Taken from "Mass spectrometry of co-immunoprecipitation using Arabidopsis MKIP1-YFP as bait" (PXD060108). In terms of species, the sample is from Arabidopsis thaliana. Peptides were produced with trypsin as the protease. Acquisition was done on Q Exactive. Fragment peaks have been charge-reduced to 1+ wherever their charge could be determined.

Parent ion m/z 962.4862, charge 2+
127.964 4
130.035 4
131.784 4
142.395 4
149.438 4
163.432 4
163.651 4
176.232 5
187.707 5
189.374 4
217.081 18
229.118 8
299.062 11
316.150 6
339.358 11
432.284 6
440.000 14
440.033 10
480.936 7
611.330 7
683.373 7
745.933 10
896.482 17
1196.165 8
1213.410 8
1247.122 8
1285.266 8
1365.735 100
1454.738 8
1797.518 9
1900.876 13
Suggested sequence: SEVENPGTTLYVTGLSTR (tentative)
Labelled peaks: [(1365.74, "y13"), (217.08, "b2"), (896.48, "y8"), (229.12, "int(EV)"), (683.37, "y13^2+"), (316.15, "b3")]